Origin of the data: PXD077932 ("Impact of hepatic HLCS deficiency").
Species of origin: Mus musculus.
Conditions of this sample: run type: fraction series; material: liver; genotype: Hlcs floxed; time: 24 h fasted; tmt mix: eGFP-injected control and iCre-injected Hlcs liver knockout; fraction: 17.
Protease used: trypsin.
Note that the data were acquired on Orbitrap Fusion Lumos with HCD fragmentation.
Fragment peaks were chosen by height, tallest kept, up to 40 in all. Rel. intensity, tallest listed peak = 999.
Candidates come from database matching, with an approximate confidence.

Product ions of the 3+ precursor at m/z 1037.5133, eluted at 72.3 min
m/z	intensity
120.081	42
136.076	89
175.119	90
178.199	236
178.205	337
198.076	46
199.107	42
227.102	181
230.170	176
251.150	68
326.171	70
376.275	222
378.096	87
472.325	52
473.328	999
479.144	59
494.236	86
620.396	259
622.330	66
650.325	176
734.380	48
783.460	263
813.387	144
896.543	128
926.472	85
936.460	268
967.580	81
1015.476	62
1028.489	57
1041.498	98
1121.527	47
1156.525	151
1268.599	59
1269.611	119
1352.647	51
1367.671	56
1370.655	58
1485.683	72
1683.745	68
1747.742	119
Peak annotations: 120.081 -> F immonium; 136.076 -> Y immonium; 199.107 -> PE-CO internal; 227.102 -> PE internal; 230.170 -> intact tag; 251.150 -> b2; 326.171 -> PEV internal; 376.275 -> y1; 378.096 -> DM[Oxidation]D internal; 473.328 -> y2; 479.144 -> TDM[Oxidation]D internal; 494.236 -> b5; 620.396 -> y3; 622.330 -> a7; 650.325 -> b7; 783.460 -> y4; 813.387 -> b8; 896.543 -> y5; 926.472 -> b9; 967.580 -> y6; 1041.498 -> b10; 1156.525 -> b11; 1269.611 -> b12; 1352.647 -> b13-H2O; 1370.655 -> b13; 1485.683 -> b14; 1683.745 -> b16-CH4SO; 1747.742 -> b16
Top hit: HLGADGVYLDDLTDM[Oxidation]DPEVAALYFPK[TMT6plex]
Posterior probability: 98%
Modifications: oxidation on M15 and a TMT 6/10/11-plex tag on K26
Elemental formula: C138[13C]4H213N30[15N]O45S
Theoretical neutral mass: 3109.5157 Da
Error: +0.8 ppm
Backbone bonds with an ion: 17 of 25
Protein's organism: Mus musculus